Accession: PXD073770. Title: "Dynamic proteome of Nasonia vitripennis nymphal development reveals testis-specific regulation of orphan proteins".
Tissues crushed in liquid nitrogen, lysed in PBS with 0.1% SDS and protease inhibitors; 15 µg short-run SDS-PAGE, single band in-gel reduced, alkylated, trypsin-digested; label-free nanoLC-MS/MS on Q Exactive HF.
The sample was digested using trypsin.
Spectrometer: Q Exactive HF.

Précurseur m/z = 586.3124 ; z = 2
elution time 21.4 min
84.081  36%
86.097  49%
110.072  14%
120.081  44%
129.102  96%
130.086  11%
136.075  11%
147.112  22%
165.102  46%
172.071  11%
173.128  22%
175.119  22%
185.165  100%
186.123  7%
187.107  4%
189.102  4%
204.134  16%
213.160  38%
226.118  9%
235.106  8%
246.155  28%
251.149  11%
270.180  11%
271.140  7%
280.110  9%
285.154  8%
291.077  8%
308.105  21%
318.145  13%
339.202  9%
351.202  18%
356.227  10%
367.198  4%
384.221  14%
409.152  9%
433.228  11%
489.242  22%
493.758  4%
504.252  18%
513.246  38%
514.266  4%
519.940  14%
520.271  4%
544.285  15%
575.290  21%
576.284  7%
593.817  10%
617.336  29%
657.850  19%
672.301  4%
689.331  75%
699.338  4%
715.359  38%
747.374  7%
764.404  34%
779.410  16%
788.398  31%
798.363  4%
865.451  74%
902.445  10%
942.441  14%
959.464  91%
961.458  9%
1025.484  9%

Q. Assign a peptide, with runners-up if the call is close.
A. VLGNVNANNTR
How sure: 99%
Competing matches: none in contention

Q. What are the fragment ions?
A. 175.12 = y(1), 504.25 = y(4), 575.29 = y(5), 689.33 = y(6), 788.40 = y(7), 902.45 = y(8), 959.46 = y(9), 213.16 = b(2), 270.18 = b(3), 384.22 = b(4), 672.30 = y(6)-NH3, 942.44 = y(9)-NH3, 367.20 = b(4)-NH3, 764.40 = b(8)-H2O, 185.17 = a(2), 356.23 = a(4), 271.14 = internal GNV, 285.15 = internal LGN, 86.10 = L/I immonium
Another precursor seems to contribute: FC[Carbamidomethyl]TFKNEAR/2 at m/z 586.78, with 246.16 = y(2), 308.11 = b(2), 409.15 = b(3), 489.24 = y(4), 617.34 = y(5), 798.36 = b(6), 865.45 = y(7), 1025.48 = y(8)